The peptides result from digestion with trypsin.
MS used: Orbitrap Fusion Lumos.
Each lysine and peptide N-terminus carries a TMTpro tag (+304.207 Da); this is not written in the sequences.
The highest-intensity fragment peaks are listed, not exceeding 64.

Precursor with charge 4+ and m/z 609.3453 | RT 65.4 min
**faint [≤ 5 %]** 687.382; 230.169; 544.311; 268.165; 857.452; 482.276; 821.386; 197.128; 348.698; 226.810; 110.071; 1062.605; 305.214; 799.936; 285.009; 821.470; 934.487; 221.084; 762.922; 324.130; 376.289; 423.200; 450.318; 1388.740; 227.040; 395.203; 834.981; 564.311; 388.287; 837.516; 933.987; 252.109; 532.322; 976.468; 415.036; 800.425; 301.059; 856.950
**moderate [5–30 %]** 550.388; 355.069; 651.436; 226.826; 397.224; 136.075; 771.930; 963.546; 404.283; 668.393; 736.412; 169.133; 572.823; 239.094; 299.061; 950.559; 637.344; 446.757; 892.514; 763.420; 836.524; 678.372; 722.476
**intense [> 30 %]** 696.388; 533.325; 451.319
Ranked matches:
1. VEYPVAVVEGHNNATVK, confident
Modified residues: only the fixed ones
Precursor error: +0.3 ppm
Explained intensity: 74%
Backbone bonds with an ion: 15 of 16
Residues whose order the peaks leave open: none
Peaks accounted for: 110.071 Imm-H | 136.075 Imm-Y | 169.133 PV-CO internal | 197.128 PV internal | 252.109 HN internal | 268.165 PVA internal | 305.214 whole tag | 324.130 EGH internal | 376.289 a1 | 404.283 b1 | 423.200 VEGH internal | 451.319 y1 | 533.325 b2 | 544.311 y7++ | 550.388 y2 | 564.311 y8-NH3++ | 572.823 y8++ | 637.344 y9++ | 651.436 y3 | 668.393 a3 | 678.372 b3-H2O | 696.388 b3 | 722.476 y4 | 736.412 y11++ | 762.922 y12-H2O++ | 763.420 y12-NH3++ | 771.930 y12++ | 799.936 b12++ | 821.470 y13++ | 856.950 b13++ | 892.514 b5 | 933.987 b15-H2O++ | 934.487 b15-NH3++ | 950.559 y6 | 963.546 b6